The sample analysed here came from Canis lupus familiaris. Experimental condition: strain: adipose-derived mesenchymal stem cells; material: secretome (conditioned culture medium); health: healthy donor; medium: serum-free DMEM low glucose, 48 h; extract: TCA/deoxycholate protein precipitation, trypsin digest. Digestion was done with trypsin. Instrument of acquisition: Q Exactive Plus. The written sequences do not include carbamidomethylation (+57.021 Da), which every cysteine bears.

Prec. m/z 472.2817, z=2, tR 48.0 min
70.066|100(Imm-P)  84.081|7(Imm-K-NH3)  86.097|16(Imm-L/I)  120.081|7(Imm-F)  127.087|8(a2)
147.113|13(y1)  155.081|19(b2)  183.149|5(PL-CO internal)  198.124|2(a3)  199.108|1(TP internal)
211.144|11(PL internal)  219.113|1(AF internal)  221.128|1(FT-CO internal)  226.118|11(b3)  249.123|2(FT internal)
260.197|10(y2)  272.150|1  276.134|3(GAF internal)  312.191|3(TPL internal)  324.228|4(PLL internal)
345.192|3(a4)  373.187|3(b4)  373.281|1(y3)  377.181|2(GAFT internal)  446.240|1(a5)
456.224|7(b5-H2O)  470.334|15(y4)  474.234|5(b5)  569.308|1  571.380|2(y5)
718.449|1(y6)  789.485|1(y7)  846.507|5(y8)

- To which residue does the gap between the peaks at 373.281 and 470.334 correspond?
  Spacing 97.053 -> proline (P), residue mass 97.053.

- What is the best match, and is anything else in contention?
  1. PGAFTPLLK | 90%

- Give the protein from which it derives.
  Decorin (DCN, Q29393), residues 123 to 131.

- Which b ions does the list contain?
  b2, b3, b4 and b5.

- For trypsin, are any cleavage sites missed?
  None present.

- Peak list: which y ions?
  y1, y2, y3, y4, y5, y6, y7 and y8.